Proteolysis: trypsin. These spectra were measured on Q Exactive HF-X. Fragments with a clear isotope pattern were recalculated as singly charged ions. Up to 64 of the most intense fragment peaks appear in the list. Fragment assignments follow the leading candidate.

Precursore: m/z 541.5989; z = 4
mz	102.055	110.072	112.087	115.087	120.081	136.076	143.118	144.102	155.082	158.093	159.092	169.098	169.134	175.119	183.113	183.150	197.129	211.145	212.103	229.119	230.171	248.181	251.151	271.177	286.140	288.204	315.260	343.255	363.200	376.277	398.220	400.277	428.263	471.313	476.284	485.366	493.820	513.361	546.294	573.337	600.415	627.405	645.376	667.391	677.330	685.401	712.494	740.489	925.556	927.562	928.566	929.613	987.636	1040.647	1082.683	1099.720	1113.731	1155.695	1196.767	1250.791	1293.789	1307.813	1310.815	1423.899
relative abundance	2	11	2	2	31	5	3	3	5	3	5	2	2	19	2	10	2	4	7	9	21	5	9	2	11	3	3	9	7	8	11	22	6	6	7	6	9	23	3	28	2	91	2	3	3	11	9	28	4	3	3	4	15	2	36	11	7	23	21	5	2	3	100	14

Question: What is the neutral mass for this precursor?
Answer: Mass (neutral) 2162.366 Da, computed as (m/z − 1.00728) × 4.

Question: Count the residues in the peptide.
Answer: A total of 17 residues.

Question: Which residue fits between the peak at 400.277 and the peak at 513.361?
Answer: The spacing of 113.084 matches leucine or isoleucine (L/I), whose residue mass is 113.084.

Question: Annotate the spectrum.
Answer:
y1 +R: 175.119
y2 +I: 288.204
y6: 929.613
y7 2+ +G: 493.820
y8 +L: 1099.720
y9 +P: 1196.767
y11 +GG: 1310.815
y12 +L: 1423.899
b1 +[+229.1629]-L: 343.255
b2 +G: 400.277
b3 +I: 513.361
b4 +N: 627.405
b5 +L: 740.489
y1-NH3: 158.093
y2-NH3: 271.177
y8-NH3: 1082.683
y11-NH3: 1293.789
a1: 315.260
a3: 485.366
a5: 712.494
internal GP: 155.082
internal PL-CO: 183.150
internal PL: 211.145
internal GGP: 212.103
immonium R-NH3: 112.087
intact tag: 230.171

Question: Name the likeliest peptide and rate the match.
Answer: [+229.1629]-LGINLLGGPLGGK[+229.1629]QVIR
Probability correct: 99%